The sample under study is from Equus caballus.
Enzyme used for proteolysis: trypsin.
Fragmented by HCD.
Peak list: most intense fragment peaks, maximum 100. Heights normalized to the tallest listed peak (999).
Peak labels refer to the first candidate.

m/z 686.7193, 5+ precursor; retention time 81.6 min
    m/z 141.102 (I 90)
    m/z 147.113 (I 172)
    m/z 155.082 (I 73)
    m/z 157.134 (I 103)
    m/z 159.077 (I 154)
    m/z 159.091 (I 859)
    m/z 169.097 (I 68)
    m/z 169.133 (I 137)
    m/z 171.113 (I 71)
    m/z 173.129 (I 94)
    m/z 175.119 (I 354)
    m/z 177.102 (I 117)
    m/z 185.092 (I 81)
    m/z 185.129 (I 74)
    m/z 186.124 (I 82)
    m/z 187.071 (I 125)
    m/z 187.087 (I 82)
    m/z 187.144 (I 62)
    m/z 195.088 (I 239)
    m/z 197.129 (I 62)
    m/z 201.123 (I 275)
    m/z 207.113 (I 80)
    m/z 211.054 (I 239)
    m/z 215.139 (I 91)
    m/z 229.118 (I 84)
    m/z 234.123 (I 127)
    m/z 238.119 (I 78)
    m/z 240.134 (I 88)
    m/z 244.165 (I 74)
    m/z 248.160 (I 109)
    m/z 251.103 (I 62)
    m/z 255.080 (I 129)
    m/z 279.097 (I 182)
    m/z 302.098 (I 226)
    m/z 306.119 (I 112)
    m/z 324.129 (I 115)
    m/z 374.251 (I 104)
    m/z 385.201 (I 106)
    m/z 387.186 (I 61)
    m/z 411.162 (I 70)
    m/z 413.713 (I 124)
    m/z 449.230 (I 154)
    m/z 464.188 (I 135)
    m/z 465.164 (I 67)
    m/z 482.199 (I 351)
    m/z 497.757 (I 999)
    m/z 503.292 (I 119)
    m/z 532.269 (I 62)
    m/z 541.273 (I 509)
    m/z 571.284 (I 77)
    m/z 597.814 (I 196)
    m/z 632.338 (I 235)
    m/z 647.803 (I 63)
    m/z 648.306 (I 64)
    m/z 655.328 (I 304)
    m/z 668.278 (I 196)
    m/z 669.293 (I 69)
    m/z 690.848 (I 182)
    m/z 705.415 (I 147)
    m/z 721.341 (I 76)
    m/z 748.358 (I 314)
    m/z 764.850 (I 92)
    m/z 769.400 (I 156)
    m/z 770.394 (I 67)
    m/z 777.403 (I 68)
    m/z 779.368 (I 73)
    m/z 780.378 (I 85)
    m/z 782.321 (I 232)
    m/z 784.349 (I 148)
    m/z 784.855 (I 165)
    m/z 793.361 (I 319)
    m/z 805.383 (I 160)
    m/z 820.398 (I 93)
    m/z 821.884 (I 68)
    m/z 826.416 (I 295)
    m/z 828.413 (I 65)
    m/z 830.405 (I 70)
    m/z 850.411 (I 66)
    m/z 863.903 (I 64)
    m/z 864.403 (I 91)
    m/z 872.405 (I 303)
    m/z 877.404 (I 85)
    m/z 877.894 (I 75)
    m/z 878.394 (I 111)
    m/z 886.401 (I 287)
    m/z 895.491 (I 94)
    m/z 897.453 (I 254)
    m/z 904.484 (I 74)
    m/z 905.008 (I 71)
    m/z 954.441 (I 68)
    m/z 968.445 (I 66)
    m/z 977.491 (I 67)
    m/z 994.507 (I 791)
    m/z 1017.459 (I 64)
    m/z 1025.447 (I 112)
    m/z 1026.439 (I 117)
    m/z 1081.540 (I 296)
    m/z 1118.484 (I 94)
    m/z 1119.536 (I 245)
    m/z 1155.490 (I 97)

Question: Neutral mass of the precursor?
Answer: 3428.560 Da, calculated as (m/z − 1.00728) × 5.

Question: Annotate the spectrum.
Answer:
| m/z | ion |
|---|---|
| 141.102 | PA-28 internal |
| 159.077 | SA internal |
| 159.091 | imm(W) |
| 169.097 | PA internal |
| 173.129 | LS-28 internal |
| 175.119 | y1 |
| 185.092 | SP internal |
| 187.071 | GE internal |
| 195.088 | b2 |
| 201.123 | LS internal |
| 229.118 | DL internal |
| 251.103 | YD-28 internal |
| 279.097 | YD internal |
| 302.098 | DAD internal |
| 306.119 | b3-18 |
| 324.129 | b3 |
| 374.251 | y3 |
| 385.201 | y6^2+ |
| 387.186 | ADLS internal |
| 411.162 | b4 |
| 413.713 | y7^2+ |
| 449.230 | y8^2+ |
| 464.188 | b5-18 |
| 465.164 | YDAD internal |
| 482.199 | b5 |
| 497.757 | y9^2+ |
| 503.292 | y4 |
| 532.269 | y10-18^2+ |
| 541.273 | y10^2+ |
| 597.814 | y11^2+ |
| 632.338 | y5 |
| 647.803 | b11^2+ |
| 648.306 | b11^2+ isotope |
| 655.328 | y12^2+ |
| 668.278 | b6 |
| 690.848 | y13^2+ |
| 721.341 | b12^2+ |
| 748.358 | y14^2+ |
| 764.850 | b13^2+ |
| 769.400 | y6 |
| 782.321 | b7 |
| 784.349 | b14-18^2+ |
| 784.855 | b14-18^2+ isotope |
| 793.361 | b14^2+ |
| 826.416 | y7 |
| 877.894 | b15-17^2+ |
| 878.394 | b15-17^2+ isotope |
| 886.401 | b15^2+ |
| 897.453 | y8 |
| 994.507 | y9 |
| 1025.447 | b17^2+ |
| 1081.540 | y10 |
| 1118.484 | b19^2+ |

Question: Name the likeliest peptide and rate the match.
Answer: HGESAWNLENRFSGWYDADLSPAGHEEAKR (confidence 99%)

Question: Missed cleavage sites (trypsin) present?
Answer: 2 in total, after R11 and K29.